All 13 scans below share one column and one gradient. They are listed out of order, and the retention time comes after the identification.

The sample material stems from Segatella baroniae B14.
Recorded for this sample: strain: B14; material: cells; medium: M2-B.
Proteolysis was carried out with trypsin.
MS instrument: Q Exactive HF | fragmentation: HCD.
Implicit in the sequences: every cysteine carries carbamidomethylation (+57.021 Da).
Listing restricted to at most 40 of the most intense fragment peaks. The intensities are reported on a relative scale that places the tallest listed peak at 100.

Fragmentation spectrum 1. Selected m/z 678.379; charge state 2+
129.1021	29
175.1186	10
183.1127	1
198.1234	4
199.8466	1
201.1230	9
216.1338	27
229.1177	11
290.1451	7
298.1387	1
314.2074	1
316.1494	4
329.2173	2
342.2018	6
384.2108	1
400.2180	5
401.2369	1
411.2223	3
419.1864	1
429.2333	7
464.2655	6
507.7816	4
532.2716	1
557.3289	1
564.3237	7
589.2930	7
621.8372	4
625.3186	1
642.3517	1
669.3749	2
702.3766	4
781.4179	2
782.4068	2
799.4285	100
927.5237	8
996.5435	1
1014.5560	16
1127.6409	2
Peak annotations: {"175.1186": "y1 +R", "290.1451": "y2 +D", "419.1864": "y3 +E", "532.2716": "y4 +L", "589.2930": "y5 +G", "702.3766": "y6 +L", "799.4285": "y7 +P", "400.2180": "y7²⁺", "927.5237": "y8 +K", "464.2655": "y8²⁺", "1014.5560": "y9 +S", "507.7816": "y9²⁺", "1127.6409": "y10 +I", "564.3237": "y10²⁺", "621.8372": "y11²⁺ +D", "229.1177": "b2 +LD", "342.2018": "b3 +I", "429.2333": "b4 +S", "557.3289": "b5 +K", "781.4179": "y7-H2O", "782.4068": "y7-NH3", "996.5435": "y9-H2O", "411.2223": "b4-H2O", "201.1230": "a2", "314.2074": "a3", "401.2369": "a4", "669.3749": "parent-H2O²⁺", "198.1234": "internal-SK-H2O", "216.1338": "internal-SK", "298.1387": "internal-DIS-H2O", "316.1494": "internal-DIS", "329.2173": "internal-ISK", "625.3186": "internal-PLGLED"}
Peptide candidates:
1. LDISKPLGLEDR [99%]
Recorded at 57.4 min

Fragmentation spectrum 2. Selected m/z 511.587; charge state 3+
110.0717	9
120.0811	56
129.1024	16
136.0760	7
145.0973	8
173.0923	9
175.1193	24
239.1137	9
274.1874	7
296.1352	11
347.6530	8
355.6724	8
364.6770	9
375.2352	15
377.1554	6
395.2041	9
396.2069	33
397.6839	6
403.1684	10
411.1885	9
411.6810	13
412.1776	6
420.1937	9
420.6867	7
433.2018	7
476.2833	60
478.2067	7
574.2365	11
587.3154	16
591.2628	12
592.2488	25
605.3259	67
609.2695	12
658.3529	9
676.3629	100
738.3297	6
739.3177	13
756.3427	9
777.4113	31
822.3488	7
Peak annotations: {"175.1193": "y1 +R", "274.1874": "y2 +V", "375.2352": "y3 +T", "476.2833": "y4 +T", "605.3259": "y5 +E", "676.3629": "y6 +A", "777.4113": "y7 +T", "609.2695": "b5", "756.3427": "b6 +F", "587.3154": "y5-H2O", "658.3529": "y6-H2O", "239.1137": "b2-H2O", "377.1554": "b3-NH3", "478.2067": "b4-NH3", "591.2628": "b5-H2O", "592.2488": "b5-NH3", "296.1352": "b5-H2O²⁺", "738.3297": "b6-H2O", "739.3177": "b6-NH3", "420.1937": "b7-H2O²⁺", "420.6867": "b7-NH3²⁺", "145.0973": "internal-TA-CO", "173.0923": "internal-TA", "110.0717": "immonium H", "120.0811": "immonium F"}
Peptide candidates:
1. QQHTNFTAETTVR [99%]
Recorded at 36.8 min

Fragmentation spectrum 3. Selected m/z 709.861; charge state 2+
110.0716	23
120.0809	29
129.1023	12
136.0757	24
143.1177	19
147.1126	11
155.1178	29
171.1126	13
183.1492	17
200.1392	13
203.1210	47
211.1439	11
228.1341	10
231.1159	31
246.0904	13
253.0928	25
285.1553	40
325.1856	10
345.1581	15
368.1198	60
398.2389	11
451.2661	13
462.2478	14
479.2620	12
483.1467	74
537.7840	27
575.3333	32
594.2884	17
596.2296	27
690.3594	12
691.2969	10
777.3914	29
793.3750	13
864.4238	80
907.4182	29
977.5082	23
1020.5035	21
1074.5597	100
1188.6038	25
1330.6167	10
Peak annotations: {"462.2478": "y4", "575.3333": "y5 +L", "690.3594": "y6 +D", "777.3914": "y7 +S", "864.4238": "y8 +S", "977.5082": "y9 +L", "1074.5597": "y10 +P", "537.7840": "y10²⁺", "1188.6038": "y11 +N", "231.1159": "b2 +VM", "345.1581": "b3 +N", "203.1210": "a2", "183.1492": "internal-PL-CO", "211.1439": "internal-PL", "246.0904": "internal-MN", "325.1856": "internal-NPL"}
Peptide candidates:
1. VMNPLSSDLGVMR [99%]
Likely also present: GINLLNGDMETLK/2 at m/z 709.37, with y1 147.1126, b2 171.1126, b3 285.1553, b4 398.2389, y7 793.3750, y8 907.4182, y9 1020.5035
Recorded at 68.4 min

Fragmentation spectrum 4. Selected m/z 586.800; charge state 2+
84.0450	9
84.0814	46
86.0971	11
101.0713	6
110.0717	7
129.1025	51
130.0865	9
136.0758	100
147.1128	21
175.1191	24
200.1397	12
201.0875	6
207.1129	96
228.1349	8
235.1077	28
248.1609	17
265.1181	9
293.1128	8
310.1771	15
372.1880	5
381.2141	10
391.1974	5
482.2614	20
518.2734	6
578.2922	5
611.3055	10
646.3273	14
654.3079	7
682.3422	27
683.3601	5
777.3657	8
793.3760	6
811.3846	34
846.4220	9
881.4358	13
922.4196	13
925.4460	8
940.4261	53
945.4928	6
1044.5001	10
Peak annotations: {"147.1128": "y1 +K", "248.1609": "y2 +T", "654.3079": "y5 +YQD", "881.4358": "y7 +NL", "1044.5001": "y8 +Y", "925.4460": "b7", "129.1025": "y1-H2O", "130.0865": "y1-NH3", "578.2922": "parent-NH3²⁺", "391.1974": "internal-YNL", "84.0450": "immonium Q-NH3", "84.0814": "immonium K-NH3", "86.0971": "immonium L/I", "101.0713": "immonium Q", "136.0758": "immonium Y"}
Peptide candidates:
1. KYNLYQDTK [99%]
Likely also present: AYEEAETAYK/2 at m/z 587.77, with b2 235.1077, y2 310.1771, y3 381.2141, y4 482.2614, y5 611.3055, y6 682.3422, y7 811.3846, y8 940.4261
Recorded at 35.0 min

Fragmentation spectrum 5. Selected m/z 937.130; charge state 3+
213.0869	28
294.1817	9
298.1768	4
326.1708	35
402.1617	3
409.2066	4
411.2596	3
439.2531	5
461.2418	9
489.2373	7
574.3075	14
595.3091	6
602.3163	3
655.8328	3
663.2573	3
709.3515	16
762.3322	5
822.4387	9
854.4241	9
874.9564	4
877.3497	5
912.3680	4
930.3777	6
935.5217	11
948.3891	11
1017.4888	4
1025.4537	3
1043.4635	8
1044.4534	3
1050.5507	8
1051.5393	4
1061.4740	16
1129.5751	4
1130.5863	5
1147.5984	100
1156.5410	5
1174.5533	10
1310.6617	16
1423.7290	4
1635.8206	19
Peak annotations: {"294.1817": "y2 +FK", "409.2066": "y3 +D", "595.3091": "y5 +SV", "709.3515": "y6 +N", "822.4387": "y7 +I", "935.5217": "y8 +L", "1050.5507": "y9 +D", "1147.5984": "y10 +P", "574.3075": "y10²⁺", "1310.6617": "y11 +Y", "655.8328": "y11²⁺", "1423.7290": "y12 +L", "1635.8206": "y14 +PD", "874.9564": "y15²⁺ +L", "663.2573": "b7", "762.3322": "b8 +V", "877.3497": "b9 +D", "948.3891": "b10 +A", "1061.4740": "b11 +I", "1174.5533": "b12 +L", "1129.5751": "y10-H2O", "1130.5863": "y10-NH3", "402.1617": "b5-H2O", "930.3777": "b10-H2O", "1043.4635": "b11-H2O", "1044.4534": "b11-NH3", "1156.5410": "b12-H2O", "213.0869": "internal-PD", "326.1708": "internal-LPD", "439.2531": "internal-ILPD", "489.2373": "internal-PDLY"}
Peptide candidates:
1. SSSSAQDVDAILPDLYPDLINSVDFK [99%]
Recorded at 88.6 min

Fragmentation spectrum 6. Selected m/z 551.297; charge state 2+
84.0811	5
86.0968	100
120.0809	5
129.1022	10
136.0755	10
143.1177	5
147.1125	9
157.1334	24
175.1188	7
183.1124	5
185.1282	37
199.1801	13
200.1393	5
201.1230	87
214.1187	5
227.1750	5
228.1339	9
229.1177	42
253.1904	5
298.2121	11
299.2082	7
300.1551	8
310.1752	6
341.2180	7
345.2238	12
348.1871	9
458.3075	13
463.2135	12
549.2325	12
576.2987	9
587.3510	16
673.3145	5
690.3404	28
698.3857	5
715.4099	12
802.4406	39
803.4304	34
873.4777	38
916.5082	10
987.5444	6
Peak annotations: {"175.1188": "y1 +R", "345.2238": "y3 +GL", "458.3075": "y4 +L", "587.3510": "y5 +E", "715.4099": "y6 +Q", "802.4406": "y7 +S", "873.4777": "y8 +A", "229.1177": "b2 +DL", "300.1551": "b3 +A", "698.3857": "y6-NH3", "201.1230": "a2", "86.0968": "immonium L/I"}
Peptide candidates:
1. DLASQELGLR [99%]
Likely also present: IAIINIDNSK/2 at m/z 550.82, with y1 147.1125, b2 185.1282, b3 298.2121, y3 348.1871, y4 463.2135, y5 576.2987, y6 690.3404, y7 803.4304, y8 916.5082, y9 987.5444
Recorded at 56.9 min

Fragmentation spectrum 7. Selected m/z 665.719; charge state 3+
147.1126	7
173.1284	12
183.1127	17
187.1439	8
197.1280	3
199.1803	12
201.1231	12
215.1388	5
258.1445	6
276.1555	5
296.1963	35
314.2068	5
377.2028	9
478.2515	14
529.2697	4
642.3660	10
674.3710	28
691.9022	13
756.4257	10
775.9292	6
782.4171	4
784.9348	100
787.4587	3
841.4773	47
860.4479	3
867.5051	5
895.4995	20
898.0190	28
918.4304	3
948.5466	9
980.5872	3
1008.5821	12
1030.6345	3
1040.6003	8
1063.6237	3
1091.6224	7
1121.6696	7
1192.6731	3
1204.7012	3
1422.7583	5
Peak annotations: {"147.1126": "y1 +K", "276.1555": "y2 +E", "377.2028": "y3 +T", "478.2515": "y4 +T", "674.3710": "y6 +PV", "787.4587": "y7 +I", "1040.6003": "y10 +PGV", "642.3660": "y12²⁺ +SR", "691.9022": "y13²⁺ +V", "756.4257": "y14²⁺ +E", "784.9348": "y15²⁺ +G", "841.4773": "y16²⁺ +I", "898.0190": "y17²⁺ +L", "948.5466": "y18²⁺ +T", "201.1231": "b2 +VT", "314.2068": "b3 +L", "258.1445": "y2-H2O", "775.9292": "y15-H2O²⁺", "183.1127": "b2-H2O", "296.1963": "b3-H2O", "1091.6224": "b11-H2O", "173.1284": "a2", "187.1439": "internal-TL-CO", "197.1280": "internal-PV", "215.1388": "internal-TL"}
Peptide candidates:
1. VTLIGEVSRPGVIPVTTEK [99%]
Recorded at 64.6 min

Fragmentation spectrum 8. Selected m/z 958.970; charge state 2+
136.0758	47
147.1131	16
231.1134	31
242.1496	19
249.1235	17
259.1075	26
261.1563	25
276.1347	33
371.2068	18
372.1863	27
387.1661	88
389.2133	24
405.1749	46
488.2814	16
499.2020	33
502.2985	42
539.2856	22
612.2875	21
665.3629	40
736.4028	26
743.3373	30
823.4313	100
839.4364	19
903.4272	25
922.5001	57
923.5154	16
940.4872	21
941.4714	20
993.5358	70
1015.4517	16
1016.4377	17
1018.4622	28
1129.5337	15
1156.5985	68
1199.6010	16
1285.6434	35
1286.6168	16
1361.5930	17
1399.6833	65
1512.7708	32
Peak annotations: {"147.1131": "y1 +K", "261.1563": "y2 +N", "389.2133": "y3 +Q", "502.2985": "y4 +L", "665.3629": "y5 +Y", "736.4028": "y6 +A", "823.4313": "y7 +S", "922.5001": "y8 +V", "993.5358": "y9 +A", "1156.5985": "y10 +Y", "1285.6434": "y11 +E", "1399.6833": "y12 +N", "1512.7708": "y13 +L", "405.1749": "b3 +EFQ", "371.2068": "y3-H2O", "372.1863": "y3-NH3", "259.1075": "b2-H2O", "387.1661": "b3-H2O", "743.3373": "b6-H2O", "249.1235": "a2", "242.1496": "internal-QL", "276.1347": "internal-FQ", "136.0758": "immonium Y"}
Peptide candidates:
1. EFQLNEYAVSAYLQNK [99%]
Recorded at 74.7 min

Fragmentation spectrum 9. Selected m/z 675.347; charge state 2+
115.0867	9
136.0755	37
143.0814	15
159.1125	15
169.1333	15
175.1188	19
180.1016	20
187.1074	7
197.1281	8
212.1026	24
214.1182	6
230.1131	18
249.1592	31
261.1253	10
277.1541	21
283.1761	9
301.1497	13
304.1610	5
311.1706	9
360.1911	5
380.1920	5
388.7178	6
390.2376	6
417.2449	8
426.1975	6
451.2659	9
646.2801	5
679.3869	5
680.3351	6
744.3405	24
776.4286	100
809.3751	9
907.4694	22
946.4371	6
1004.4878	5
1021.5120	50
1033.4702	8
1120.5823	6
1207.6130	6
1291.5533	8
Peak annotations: {"175.1188": "y1 +R", "304.1610": "y2 +E", "417.2449": "y3 +I", "776.4286": "y6 +PYV", "388.7178": "y6²⁺", "907.4694": "y7 +M", "1021.5120": "y8 +N", "1120.5823": "y9 +V", "1207.6130": "y10 +S", "143.0814": "b2 +AA", "230.1131": "b3 +S", "1004.4878": "y8-NH3", "212.1026": "b3-H2O", "311.1706": "b4-H2O", "426.1975": "b5-NH3", "115.0867": "a2", "159.1125": "internal-SV-CO", "187.1074": "internal-SV", "214.1182": "internal-VN", "261.1253": "internal-PY", "301.1497": "internal-SVN", "360.1911": "internal-PYV", "136.0755": "immonium Y"}
Peptide candidates:
1. AASVNMPYVIER [99%]
Likely also present: YLLM[Oxidation]PVEESHENDYIR/3 at m/z 675.32, with b2 277.1541, b3 390.2376, y3 451.2659, y5 680.3351, y6 809.3751, y7 946.4371, y8 1033.4702, y10 1291.5533
Recorded at 59.2 min

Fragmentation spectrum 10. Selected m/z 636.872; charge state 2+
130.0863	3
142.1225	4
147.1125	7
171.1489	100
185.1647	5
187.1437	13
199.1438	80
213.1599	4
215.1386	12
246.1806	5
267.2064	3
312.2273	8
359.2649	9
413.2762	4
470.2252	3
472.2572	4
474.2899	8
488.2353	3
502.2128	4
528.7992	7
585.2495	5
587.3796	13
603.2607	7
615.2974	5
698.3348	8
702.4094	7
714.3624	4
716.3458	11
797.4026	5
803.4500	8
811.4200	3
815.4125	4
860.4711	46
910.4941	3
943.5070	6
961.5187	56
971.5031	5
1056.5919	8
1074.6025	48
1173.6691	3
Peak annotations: {"147.1125": "y1 +K", "246.1806": "y2 +V", "359.2649": "y3 +L", "474.2899": "y4 +D", "587.3796": "y5 +L", "803.4500": "y7 +TD", "860.4711": "y8 +G", "961.5187": "y9 +T", "1074.6025": "y10 +L", "1173.6691": "y11 +V", "199.1438": "b2 +VV", "312.2273": "b3 +L", "413.2762": "b4 +T", "130.0863": "y1-NH3", "943.5070": "y9-H2O", "472.2572": "y9-H2O²⁺", "1056.5919": "y10-H2O", "528.7992": "y10-H2O²⁺", "171.1489": "a2", "185.1647": "internal-VL-CO", "187.1437": "internal-LT-CO", "213.1599": "internal-VL", "215.1386": "internal-LT"}
Peptide candidates:
1. VVLTGTDLDLVK [99%]
Recorded at 65.3 min

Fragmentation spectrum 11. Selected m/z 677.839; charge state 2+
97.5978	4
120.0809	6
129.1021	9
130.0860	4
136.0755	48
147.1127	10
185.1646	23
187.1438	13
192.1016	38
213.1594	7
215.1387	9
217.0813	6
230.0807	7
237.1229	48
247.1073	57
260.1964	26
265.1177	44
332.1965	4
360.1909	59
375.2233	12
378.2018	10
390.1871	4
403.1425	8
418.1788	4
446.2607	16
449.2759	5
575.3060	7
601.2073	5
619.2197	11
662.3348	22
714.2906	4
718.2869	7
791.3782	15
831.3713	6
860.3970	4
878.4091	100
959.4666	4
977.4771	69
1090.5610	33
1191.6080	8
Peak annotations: {"147.1127": "y1 +K", "260.1964": "y2 +L", "375.2233": "y3 +D", "446.2607": "y4 +A", "575.3060": "y5 +E", "662.3348": "y6 +S", "791.3782": "y7 +E", "878.4091": "y8 +S", "977.4771": "y9 +V", "1090.5610": "y10 +I", "1191.6080": "y11 +T", "265.1177": "b2 +YT", "378.2018": "b3 +I", "129.1021": "y1-H2O", "130.0860": "y1-NH3", "860.3970": "y8-H2O", "959.4666": "y9-H2O", "247.1073": "b2-H2O", "360.1909": "b3-H2O", "237.1229": "a2", "185.1646": "internal-IV-CO", "187.1438": "internal-TI-CO", "213.1594": "internal-IV", "215.1387": "internal-TI", "217.0813": "internal-SE", "403.1425": "internal-SEAD", "136.0755": "immonium Y"}
Peptide candidates:
1. YTIVSESEADLK [99%]
Recorded at 53.7 min

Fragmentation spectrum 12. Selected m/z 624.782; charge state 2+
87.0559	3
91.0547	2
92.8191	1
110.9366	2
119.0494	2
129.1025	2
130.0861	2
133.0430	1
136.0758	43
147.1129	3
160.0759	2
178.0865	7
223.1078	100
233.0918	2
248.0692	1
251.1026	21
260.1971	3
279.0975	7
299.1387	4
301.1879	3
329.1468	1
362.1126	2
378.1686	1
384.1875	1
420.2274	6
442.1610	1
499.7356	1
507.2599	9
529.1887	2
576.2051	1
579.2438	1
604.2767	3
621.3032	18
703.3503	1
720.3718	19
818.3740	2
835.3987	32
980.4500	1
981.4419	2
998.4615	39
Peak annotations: {"147.1129": "y1 +K", "260.1971": "y2 +I", "420.2274": "y3 +C", "507.2599": "y4 +S", "621.3032": "y5 +N", "720.3718": "y6 +V", "835.3987": "y7 +D", "998.4615": "y8 +Y", "499.7356": "y8²⁺", "251.1026": "b2 +SY", "529.1887": "b4 +YD", "129.1025": "y1-H2O", "130.0861": "y1-NH3", "604.2767": "y5-NH3", "703.3503": "y6-NH3", "818.3740": "y7-NH3", "980.4500": "y8-H2O", "981.4419": "y8-NH3", "233.0918": "b2-H2O", "223.1078": "a2", "248.0692": "internal-SC", "279.0975": "internal-YD", "329.1468": "internal-DVN", "362.1126": "internal-NSC", "378.1686": "internal-YDV", "442.1610": "internal-YYD", "87.0559": "immonium N", "133.0430": "immonium C(cam)", "136.0758": "immonium Y"}
Peptide candidates:
1. SYYDVNSCIK [99%]
Recorded at 47.8 min

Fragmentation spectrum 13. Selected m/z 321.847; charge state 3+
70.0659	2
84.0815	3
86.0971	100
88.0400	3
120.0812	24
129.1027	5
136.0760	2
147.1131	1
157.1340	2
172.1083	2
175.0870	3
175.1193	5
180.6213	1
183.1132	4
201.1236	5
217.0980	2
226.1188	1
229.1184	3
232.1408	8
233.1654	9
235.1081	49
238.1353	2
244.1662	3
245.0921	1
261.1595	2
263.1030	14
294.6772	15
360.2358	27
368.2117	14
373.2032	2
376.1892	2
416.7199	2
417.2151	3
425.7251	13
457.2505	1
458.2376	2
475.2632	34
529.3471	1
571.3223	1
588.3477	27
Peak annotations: {"175.1193": "y1 +R", "232.1408": "y2 +G", "360.2358": "y3 +K", "180.6213": "y3²⁺", "475.2632": "y4 +D", "238.1353": "y4²⁺", "588.3477": "y5 +L", "294.6772": "y5²⁺", "368.2117": "y6²⁺ +F", "425.7251": "y7²⁺ +D", "229.1184": "b2 +LD", "376.1892": "b3 +F", "172.1083": "y3-NH3²⁺", "457.2505": "y4-H2O", "458.2376": "y4-NH3", "571.3223": "y5-NH3", "416.7199": "y7-H2O²⁺", "417.2151": "y7-NH3²⁺", "201.1236": "a2", "233.1654": "internal-FL-CO", "235.1081": "internal-DF-CO", "261.1595": "internal-FL", "263.1030": "internal-DF", "84.0815": "immonium K-NH3", "86.0971": "immonium L/I", "88.0400": "immonium D", "120.0812": "immonium F"}
Peptide candidates:
1. LDFLDKGR [99%]
Recorded at 48.9 min